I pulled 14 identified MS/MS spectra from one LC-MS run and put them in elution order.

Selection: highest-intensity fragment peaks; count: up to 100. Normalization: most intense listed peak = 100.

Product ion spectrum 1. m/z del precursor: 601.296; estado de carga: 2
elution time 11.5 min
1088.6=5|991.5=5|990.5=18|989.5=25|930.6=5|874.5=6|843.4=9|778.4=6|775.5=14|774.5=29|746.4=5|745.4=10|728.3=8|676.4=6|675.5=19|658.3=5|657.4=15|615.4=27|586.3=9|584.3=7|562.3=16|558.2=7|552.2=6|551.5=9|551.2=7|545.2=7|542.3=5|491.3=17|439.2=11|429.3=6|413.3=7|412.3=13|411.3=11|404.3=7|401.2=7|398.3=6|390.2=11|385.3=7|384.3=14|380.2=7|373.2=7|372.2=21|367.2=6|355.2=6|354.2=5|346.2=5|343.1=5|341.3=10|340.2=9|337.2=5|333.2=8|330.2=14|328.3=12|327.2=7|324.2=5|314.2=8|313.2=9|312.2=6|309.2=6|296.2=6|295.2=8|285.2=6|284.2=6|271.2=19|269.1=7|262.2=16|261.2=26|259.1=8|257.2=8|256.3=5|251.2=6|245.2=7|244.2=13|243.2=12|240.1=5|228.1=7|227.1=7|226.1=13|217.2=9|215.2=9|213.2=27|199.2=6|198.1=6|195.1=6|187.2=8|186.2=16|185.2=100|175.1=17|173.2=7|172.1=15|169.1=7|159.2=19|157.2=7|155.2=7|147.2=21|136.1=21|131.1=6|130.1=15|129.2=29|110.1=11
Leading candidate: LVDEGHFAADK
Confidence in the match: almost certain, 99%
Matched peaks:
  185.2 a2
  129.2 y1-H2O
  213.2 b2
  989.5 y9
  147.2 y1
  990.5 y9 M+1
  244.2 y2-H2O
  328.3 b3
  439.2 b4-H2O
  110.1 imm. H
  745.4 y7
  551.5 y5
  728.3 y7-NH3
  333.2 y3
  404.3 y4
  429.3 a4
  195.1 b2-H2O
  874.5 y8
  746.4 y7 M+1
  1088.6 y10

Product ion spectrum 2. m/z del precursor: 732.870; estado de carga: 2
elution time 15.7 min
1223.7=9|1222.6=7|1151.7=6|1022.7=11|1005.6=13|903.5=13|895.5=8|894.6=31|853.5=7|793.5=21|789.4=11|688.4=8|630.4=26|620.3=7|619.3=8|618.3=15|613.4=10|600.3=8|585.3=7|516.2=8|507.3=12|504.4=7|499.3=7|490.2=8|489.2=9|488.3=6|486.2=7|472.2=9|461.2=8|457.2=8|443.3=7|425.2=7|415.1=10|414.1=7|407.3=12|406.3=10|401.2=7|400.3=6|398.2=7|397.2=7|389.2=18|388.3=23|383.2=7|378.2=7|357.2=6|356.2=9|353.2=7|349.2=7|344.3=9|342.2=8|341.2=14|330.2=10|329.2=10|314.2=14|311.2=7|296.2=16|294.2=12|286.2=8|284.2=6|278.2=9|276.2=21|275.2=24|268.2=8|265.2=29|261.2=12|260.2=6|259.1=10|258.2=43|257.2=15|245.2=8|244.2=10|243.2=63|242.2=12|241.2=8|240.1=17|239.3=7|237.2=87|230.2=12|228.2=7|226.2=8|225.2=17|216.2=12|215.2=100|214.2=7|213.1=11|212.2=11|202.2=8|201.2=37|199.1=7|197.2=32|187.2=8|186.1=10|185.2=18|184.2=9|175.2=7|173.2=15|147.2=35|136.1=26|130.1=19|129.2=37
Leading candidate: ELAEQTYNQIQK
Confidence in the match: almost certain, 99%
Matched peaks:
  215.2 a2
  243.2 b2
  258.2 y2-NH3
  129.2 y1-H2O
  147.2 y1
  894.6 y7
  630.4 y5
  136.1 imm. Y
  275.2 y2
  388.3 y3
  793.5 y6
  225.2 b2-H2O
  296.2 b3-H2O
  257.2 y2-H2O
  314.2 b3
  1022.7 y8
  613.4 y5-NH3
  286.2 a3
  895.5 y7 M+1
  516.2 y4
  1222.6 y10
  397.2 y6^2
  425.2 b4-H2O
  443.3 b4
  499.3 y4-NH3
  1151.7 y9

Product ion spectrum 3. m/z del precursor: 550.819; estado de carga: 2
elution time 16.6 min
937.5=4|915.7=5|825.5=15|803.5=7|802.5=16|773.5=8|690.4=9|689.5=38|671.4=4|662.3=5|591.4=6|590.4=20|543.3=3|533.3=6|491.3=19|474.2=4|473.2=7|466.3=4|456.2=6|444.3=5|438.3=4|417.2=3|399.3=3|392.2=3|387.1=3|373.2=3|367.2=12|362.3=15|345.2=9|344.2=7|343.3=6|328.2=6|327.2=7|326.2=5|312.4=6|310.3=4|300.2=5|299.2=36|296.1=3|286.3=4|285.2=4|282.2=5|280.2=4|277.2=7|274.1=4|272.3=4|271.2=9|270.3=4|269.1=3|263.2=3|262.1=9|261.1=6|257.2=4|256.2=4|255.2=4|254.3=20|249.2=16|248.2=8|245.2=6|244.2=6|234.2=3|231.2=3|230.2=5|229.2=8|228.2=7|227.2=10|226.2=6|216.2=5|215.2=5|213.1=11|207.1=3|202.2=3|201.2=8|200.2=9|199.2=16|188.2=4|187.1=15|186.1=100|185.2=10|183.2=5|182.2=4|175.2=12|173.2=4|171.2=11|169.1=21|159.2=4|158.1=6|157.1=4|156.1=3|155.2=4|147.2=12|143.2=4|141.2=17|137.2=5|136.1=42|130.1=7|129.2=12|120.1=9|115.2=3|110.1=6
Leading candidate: ANIIVVENTK
Confidence in the match: almost certain, 99%
Matched peaks:
  186.1 b2
  689.5 y6
  299.2 b3
  169.1 b2-NH3
  590.4 y5
  491.3 y4
  802.5 y7
  362.3 y3
  129.2 y1-H2O
  147.2 y1
  690.4 y6 M+1
  271.2 a3
  345.2 y6^2 or y3-NH3
  248.2 y2
  803.5 y7 M+1
  591.4 y5 M+1
  158.1 a2
  282.2 b3-NH3
  671.4 y6-H2O

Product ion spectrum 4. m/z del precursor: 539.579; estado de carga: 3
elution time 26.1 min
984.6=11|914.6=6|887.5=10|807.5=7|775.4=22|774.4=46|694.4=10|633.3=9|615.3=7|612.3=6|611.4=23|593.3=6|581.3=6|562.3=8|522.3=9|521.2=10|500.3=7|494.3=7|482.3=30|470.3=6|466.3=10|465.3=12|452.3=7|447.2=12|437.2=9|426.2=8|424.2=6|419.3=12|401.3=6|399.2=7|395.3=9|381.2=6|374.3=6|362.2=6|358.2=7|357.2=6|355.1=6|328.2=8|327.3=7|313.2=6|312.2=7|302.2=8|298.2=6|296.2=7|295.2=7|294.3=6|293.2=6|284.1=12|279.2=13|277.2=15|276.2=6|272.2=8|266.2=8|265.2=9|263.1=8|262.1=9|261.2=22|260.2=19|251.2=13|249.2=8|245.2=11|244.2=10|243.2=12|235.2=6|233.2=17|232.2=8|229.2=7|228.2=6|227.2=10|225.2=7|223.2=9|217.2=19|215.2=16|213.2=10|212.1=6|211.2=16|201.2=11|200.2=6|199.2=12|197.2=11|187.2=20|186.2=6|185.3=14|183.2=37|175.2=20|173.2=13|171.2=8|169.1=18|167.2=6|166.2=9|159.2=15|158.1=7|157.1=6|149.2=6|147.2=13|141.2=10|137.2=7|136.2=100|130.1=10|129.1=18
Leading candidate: EGDYPAPIYESYGR
Confidence in the match: almost certain, 99%
Matched peaks:
  136.2 imm. Y
  774.4 y6
  482.3 y4
  611.4 y5
  775.4 y6 M+1
  175.2 y1
  187.2 b2
  169.1 b2-H2O
  215.2 y2-NH3
  159.2 a2
  465.3 b4
  284.1 b3-H2O
  447.2 b4-H2O
  984.6 y8
  887.5 y7
  395.3 y3
  633.3 b6
  562.3 b5
  302.2 b3
  232.2 y2
  158.1 y1-NH3
  612.3 y5 M+1
  593.3 y5-H2O

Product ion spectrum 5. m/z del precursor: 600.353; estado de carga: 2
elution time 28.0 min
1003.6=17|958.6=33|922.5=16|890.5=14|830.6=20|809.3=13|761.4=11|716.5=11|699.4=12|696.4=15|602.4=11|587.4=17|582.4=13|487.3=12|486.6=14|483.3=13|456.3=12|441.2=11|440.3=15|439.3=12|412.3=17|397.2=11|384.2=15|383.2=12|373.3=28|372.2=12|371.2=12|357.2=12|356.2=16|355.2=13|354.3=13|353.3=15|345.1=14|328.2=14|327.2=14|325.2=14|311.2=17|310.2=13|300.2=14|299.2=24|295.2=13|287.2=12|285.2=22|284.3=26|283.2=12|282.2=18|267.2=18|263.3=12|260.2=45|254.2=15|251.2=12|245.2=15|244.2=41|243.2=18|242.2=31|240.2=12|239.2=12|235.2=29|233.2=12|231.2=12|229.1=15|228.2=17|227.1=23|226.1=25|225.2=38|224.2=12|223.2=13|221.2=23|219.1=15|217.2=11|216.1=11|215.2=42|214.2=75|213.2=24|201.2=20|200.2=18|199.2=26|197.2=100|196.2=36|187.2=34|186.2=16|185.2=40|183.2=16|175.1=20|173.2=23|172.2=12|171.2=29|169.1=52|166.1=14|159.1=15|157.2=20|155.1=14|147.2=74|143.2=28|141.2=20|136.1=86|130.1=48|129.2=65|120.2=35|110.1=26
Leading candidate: QLGANETLLIK
Confidence in the match: almost certain, 99%
Matched peaks:
  214.2 a2
  147.2 y1
  129.2 y1-H2O
  260.2 y2
  225.2 b2-NH3
  958.6 y9
  242.2 b2
  373.3 y3
  299.2 b3
  830.6 y7
  282.2 b3-NH3
  587.4 y5
  353.3 b4-NH3
  716.5 y6

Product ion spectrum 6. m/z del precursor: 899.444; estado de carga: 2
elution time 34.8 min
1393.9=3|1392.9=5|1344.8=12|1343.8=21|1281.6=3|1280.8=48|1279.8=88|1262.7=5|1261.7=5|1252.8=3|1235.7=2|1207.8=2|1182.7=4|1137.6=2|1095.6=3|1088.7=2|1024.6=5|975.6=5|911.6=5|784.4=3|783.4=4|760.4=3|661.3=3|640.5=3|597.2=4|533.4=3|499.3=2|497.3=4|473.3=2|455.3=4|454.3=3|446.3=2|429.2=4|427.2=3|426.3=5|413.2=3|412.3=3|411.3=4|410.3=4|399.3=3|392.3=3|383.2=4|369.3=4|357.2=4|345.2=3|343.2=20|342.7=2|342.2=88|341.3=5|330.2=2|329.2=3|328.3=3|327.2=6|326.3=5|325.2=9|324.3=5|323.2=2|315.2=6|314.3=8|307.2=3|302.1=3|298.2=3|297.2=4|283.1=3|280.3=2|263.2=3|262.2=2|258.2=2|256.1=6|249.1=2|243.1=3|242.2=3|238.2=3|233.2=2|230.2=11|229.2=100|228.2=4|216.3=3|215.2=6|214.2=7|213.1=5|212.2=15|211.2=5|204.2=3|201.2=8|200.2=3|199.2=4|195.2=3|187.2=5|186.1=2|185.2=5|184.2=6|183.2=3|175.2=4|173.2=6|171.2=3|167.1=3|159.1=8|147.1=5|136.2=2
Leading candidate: NNLIPSALQSYSTSM(ox)R
Confidence in the match: almost certain, 99%
Matched peaks:
  229.2 b2
  342.2 b3
  1343.8 y12
  212.2 b2-NH3
  1344.8 y12 M+1
  325.2 b3-NH3
  314.3 a3
  201.2 a2
  324.3 b3-H2O
  211.2 b2-H2O
  975.6 y8
  175.2 y1
  455.3 b4
  597.2 y5
  760.4 y6
  392.3 y3-NH3
  1088.7 y9
  136.2 imm. Y

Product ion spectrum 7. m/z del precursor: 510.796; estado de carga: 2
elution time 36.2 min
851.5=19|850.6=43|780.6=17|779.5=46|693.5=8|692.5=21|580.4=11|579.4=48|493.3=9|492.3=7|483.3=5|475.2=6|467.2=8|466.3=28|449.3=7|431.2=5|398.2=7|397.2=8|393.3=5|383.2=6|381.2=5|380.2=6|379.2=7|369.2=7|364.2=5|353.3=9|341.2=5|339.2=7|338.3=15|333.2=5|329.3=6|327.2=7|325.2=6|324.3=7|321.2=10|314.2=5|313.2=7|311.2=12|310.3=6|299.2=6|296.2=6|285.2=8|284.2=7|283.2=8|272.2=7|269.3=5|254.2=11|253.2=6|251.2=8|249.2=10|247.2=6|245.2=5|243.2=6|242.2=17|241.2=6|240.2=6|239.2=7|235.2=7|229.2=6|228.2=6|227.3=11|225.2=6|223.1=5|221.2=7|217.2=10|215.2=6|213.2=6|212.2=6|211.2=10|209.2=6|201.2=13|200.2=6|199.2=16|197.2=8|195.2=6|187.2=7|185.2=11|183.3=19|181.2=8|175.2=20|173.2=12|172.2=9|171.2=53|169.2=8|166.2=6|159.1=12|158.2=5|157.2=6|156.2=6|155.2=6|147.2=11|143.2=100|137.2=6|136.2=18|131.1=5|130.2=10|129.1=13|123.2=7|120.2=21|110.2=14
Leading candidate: GLASLLQYR
Confidence in the match: almost certain, 99%
Matched peaks:
  143.2 a2
  171.2 b2
  579.4 y4
  779.5 y6
  850.6 y7
  466.3 y3
  692.5 y5
  175.2 y1
  851.5 y7 M+1
  136.2 imm. Y
  780.6 y6 M+1
  242.2 b3
  338.3 y2
  311.2 b4-H2O
  580.4 y4 M+1
  321.2 y2-NH3
  467.2 y3 M+1
  693.5 y5 M+1
  449.3 y3-NH3
  329.3 b4

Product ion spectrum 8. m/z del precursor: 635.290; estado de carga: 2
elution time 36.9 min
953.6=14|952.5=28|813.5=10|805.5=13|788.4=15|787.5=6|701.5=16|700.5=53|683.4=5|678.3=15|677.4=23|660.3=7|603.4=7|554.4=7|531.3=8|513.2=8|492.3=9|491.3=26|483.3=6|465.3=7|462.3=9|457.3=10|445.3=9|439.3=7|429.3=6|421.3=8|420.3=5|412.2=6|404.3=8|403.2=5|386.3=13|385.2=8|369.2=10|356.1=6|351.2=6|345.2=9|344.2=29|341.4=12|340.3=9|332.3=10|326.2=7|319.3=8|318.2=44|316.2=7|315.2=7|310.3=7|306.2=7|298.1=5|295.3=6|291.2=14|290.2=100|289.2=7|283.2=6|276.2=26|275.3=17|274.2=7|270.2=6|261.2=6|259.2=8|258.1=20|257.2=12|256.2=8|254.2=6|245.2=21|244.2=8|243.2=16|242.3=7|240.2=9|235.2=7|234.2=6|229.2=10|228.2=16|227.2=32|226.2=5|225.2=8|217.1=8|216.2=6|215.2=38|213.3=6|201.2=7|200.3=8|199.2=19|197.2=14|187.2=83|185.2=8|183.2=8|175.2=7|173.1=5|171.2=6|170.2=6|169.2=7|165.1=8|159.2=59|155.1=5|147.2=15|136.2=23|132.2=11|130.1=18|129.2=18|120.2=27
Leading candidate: MWFQWSEQK
Confidence in the match: almost certain, 99%
Matched peaks:
  290.2 a2
  159.2 imm. W
  318.2 b2
  952.5 y7
  120.2 imm. F
  491.3 y4
  677.4 y5
  130.1 y1-NH3
  129.2 y1-H2O
  275.3 y2
  147.2 y1
  788.4 y6-NH3
  953.6 y7 M+1
  386.3 y3-H2O
  805.5 y6
  257.2 y2-H2O
  492.3 y4 M+1
  404.3 y3
  465.3 b3
  787.5 y6-H2O
  403.2 y6^2

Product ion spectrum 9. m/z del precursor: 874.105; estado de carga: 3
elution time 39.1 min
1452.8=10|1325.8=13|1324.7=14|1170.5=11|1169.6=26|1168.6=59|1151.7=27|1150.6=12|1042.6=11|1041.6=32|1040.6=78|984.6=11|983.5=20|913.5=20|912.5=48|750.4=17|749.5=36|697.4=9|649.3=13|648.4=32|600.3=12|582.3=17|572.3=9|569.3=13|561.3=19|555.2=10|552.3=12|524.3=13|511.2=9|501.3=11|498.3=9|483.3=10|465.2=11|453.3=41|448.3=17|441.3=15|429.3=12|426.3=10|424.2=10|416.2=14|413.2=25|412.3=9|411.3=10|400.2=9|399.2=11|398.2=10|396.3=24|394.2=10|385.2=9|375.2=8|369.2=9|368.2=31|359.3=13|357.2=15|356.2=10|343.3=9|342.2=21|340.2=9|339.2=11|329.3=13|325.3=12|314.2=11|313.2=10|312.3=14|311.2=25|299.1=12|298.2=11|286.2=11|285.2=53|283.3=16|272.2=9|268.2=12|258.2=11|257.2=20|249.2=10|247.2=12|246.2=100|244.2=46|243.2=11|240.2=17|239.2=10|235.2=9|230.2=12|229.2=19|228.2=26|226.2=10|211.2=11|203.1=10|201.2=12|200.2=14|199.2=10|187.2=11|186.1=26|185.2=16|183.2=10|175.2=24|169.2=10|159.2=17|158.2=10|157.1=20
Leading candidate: GDALSGVQGVQGVQGVQGAYTSISDAR
Confidence in the match: almost certain, 99%
Matched peaks:
  246.2 y2
  1040.6 y10
  1168.6 y11
  912.5 y8
  244.2 b3
  749.5 y7
  648.4 y6
  1041.6 y10 M+1
  228.2 y2-H2O
  1169.6 y11 M+1
  175.2 y1
  983.5 y9
  913.5 y8 M+1
  157.1 y1-H2O
  561.3 y5
  448.3 y4
  750.4 y7 M+1
  357.2 b4
  1324.7 y13
  416.2 a5
  1325.8 y13 M+1
  649.3 y6 M+1
  600.3 b7
  339.2 b4-H2O
  984.6 y9 M+1
  501.3 b6
  483.3 b6-H2O
  426.3 b5-H2O
  1452.8 b16 or y14
  375.2 y7^2

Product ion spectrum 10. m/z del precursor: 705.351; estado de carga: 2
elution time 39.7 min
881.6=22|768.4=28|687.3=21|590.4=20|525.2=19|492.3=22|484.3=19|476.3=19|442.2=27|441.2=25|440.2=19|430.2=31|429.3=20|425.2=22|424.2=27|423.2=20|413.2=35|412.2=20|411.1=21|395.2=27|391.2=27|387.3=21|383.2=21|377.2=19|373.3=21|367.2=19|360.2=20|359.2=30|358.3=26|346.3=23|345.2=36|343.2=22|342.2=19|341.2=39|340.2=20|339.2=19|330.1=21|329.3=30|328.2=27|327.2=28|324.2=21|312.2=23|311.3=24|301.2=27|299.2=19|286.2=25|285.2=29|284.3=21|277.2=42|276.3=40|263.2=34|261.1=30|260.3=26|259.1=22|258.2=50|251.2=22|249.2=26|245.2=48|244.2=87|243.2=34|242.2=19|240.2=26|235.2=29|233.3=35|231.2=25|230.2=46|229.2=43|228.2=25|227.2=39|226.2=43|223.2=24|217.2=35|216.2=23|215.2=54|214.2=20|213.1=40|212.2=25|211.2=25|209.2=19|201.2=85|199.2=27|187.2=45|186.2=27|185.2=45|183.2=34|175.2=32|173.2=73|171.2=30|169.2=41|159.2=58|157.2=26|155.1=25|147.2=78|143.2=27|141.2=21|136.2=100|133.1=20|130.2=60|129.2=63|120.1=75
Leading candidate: AENDVIFEFTPK
Confidence in the match: almost certain, 99%
Matched peaks:
  244.2 y2
  201.2 b2
  147.2 y1
  120.1 imm. F
  173.2 a2
  129.2 y1-H2O
  226.2 y2-H2O
  345.2 y3
  413.2 b4-NH3
  183.2 b2-H2O
  430.2 b4
  768.4 y6
  881.6 y7
  492.3 y4

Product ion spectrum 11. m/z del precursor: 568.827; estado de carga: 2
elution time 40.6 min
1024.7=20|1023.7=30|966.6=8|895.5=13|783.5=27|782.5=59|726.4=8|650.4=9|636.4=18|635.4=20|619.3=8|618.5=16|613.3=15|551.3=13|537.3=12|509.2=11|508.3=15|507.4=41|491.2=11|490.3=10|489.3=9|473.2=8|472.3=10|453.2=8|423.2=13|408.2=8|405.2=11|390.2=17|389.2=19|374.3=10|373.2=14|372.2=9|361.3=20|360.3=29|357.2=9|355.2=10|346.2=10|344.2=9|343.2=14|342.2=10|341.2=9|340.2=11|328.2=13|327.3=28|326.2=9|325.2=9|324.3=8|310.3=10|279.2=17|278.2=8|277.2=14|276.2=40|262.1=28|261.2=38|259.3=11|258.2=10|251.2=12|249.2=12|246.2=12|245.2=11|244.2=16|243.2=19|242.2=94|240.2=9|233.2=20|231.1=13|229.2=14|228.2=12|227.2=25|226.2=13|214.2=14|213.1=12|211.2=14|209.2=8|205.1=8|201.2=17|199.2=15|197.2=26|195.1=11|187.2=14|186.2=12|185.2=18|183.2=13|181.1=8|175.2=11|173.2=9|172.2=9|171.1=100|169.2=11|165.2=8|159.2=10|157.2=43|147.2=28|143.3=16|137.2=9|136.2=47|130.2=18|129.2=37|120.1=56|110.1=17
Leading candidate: IGAIFQFNVK
Confidence in the match: almost certain, 99%
Matched peaks:
  171.1 b2
  242.2 b3
  782.5 y6
  120.1 imm. F
  507.4 y4
  129.2 y1-H2O
  1023.7 y9
  360.3 y3
  327.3 a4
  147.2 y1
  783.5 y6 M+1
  635.4 y5
  1024.7 y9 M+1
  508.3 y4 M+1
  229.2 y2-NH3
  214.2 a3
  343.2 y3-NH3
  895.5 y7
  246.2 y2
  490.3 y4-NH3
  355.2 b4
  489.3 y4-H2O
  966.6 y8

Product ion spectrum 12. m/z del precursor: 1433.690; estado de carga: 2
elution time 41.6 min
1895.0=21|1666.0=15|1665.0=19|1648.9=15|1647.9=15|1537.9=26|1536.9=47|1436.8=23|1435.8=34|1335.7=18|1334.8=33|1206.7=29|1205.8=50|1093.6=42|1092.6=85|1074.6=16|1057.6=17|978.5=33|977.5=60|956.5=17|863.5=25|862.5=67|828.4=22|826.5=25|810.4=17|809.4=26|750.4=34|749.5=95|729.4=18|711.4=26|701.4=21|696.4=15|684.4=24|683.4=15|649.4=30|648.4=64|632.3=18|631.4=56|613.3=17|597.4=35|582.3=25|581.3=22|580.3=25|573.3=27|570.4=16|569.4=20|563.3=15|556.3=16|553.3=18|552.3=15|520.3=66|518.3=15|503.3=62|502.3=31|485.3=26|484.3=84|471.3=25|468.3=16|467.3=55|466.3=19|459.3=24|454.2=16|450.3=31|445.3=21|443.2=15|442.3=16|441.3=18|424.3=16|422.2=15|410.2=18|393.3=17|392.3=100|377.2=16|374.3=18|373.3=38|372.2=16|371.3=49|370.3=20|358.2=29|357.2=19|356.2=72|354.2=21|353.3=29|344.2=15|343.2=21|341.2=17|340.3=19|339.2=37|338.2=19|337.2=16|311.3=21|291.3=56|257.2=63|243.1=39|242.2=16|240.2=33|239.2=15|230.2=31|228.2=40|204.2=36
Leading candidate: LNQQLNDFTQQTTEIDDLTQQTSGK
Confidence in the match: almost certain, 99%
Matched peaks:
  392.3 y4
  749.5 y7
  1092.6 y10
  484.3 b4
  356.2 b3
  862.5 y8
  520.3 y5
  648.4 y6
  503.3 y5-NH3
  977.5 y9
  291.3 y3
  631.4 y6-NH3
  467.3 b4-NH3
  1205.8 y11
  1536.9 y14
  1093.6 y10 M+1
  228.2 b2
  339.2 b3-NH3
  204.2 y2
  597.4 b5
  750.4 y7 M+1
  1435.8 y13
  1334.8 y12
  978.5 y9 M+1
  502.3 y5-H2O
  649.4 y6 M+1
  1206.7 y11 M+1
  1537.9 y14 M+1
  809.4 b7-NH3
  711.4 b6
  485.3 b4 M+1
  863.5 y8 M+1
  826.5 b7
  580.3 b5-NH3
  1436.8 y13 M+1
  569.4 a5
  357.2 b3 M+1
  338.2 b3-H2O
  466.3 b4-H2O
  1665.0 y15
  632.3 y6-NH3 M+1
  1335.7 y12 M+1
  956.5 b8-NH3
  810.4 b7-NH3 M+1
  1057.6 b9-NH3
  393.3 y4 M+1
  1074.6 b9
  468.3 b4-NH3 M+1
  1647.9 y15-NH3
  1666.0 y15 M+1
  683.4 a6
  1648.9 y15-NH3 M+1

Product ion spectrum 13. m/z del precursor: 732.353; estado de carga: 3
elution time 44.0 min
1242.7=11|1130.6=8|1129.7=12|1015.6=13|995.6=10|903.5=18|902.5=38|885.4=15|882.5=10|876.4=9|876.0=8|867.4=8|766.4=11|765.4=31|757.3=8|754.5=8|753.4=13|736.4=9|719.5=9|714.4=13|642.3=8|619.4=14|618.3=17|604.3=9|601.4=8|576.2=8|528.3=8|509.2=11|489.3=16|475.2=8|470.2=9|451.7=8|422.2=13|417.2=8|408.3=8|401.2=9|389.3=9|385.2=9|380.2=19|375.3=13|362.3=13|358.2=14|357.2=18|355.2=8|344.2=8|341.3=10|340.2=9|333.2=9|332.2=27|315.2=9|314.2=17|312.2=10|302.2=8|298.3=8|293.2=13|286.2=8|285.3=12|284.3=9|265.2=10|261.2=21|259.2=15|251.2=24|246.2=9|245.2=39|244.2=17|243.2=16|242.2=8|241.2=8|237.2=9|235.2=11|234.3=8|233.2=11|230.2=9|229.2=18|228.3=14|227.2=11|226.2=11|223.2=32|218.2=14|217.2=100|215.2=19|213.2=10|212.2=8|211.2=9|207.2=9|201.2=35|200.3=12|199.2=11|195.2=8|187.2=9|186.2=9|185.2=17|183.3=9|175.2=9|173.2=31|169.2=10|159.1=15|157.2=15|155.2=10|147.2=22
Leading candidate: LSPFSYEELNIHFENNNK
Confidence in the match: almost certain, 99%
Matched peaks:
  245.2 y4^2
  902.5 y7
  201.2 b2
  223.2 b4^2
  173.2 a2
  765.4 y6
  147.2 y1
  261.2 y2
  357.2 y3-H2O
  903.5 y7 M+1
  244.2 y2-NH3
  618.3 y5
  489.3 y4
  243.2 y2-H2O
  885.4 y7-NH3
  375.3 y3
  1015.6 y8
  1129.7 y9
  766.4 y6 M+1
  1242.7 y10
  298.3 b3
  876.0 y14^2
  451.7 y7^2
  601.4 y5-NH3
  1130.6 y9 M+1

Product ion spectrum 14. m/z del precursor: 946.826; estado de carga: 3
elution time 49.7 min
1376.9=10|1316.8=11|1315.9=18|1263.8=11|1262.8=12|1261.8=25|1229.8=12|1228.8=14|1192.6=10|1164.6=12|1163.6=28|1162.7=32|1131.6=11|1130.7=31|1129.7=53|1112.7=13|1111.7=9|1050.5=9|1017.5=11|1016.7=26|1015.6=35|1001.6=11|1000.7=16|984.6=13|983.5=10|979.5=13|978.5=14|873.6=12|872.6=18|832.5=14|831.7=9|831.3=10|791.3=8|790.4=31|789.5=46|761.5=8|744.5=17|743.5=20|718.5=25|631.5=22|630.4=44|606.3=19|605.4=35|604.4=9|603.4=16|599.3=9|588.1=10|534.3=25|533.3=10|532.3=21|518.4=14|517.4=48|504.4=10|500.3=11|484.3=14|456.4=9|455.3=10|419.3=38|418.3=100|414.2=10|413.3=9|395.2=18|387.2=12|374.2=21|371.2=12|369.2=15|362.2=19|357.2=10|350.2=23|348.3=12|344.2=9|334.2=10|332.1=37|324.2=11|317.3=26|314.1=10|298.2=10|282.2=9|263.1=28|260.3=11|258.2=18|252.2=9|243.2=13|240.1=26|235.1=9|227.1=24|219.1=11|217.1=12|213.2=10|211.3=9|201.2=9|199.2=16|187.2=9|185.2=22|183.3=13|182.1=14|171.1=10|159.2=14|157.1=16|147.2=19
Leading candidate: LAPIHADAPEFVDM(ox)SVEQEILVTGIK
Confidence in the match: almost certain, 99%
Matched peaks:
  418.3 y4
  1129.7 y10
  517.4 y5
  789.5 b8 or y14^2
  630.4 y6
  419.3 y4 M+1
  1015.6 b10
  1162.7 b11
  1130.7 y10 M+1
  1163.6 b11 M+1
  317.3 y3
  1016.7 b10 M+1
  718.5 b7
  1261.8 b12
  185.2 b2
  532.3 b5
  743.5 y7
  147.2 y1
  395.2 b8^2 or b4
  872.6 y8
  1315.9 y12
  603.4 b6
  1000.7 y9
  518.4 y5 M+1
  159.2 y3^2
  1228.8 y11
  1112.7 y10-NH3
  243.2 y2-NH3
  1262.8 b12 M+1
  1229.8 y11 M+1
  873.6 y8 M+1
  1001.6 y9 M+1
  260.3 y2
  1316.8 y12 M+1
  504.4 a5
  282.2 b3
  1111.7 y10-H2O
  761.5 a8

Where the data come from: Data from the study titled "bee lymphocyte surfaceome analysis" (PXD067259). Sampled organism(s): Apis mellifera. The study maps the cell surface proteome (surfaceome) of honey bee hemocytes to catalogue proteins that mediate immune cell interactions. Hemocytes were shaved with trypsin to release surface peptides, which were analysed by shotgun proteomics alongside transcriptomics. Sample conditions: material: hemocytes; extract: cell-surface tryptic shaving peptides. Protease for the digest: trypsin. The peptide ions were fragmented by HCD; the mass spectrometer was Orbitrap Exploris 240. Fragments were measured at unit resolution, so match them within 0.5 m/z.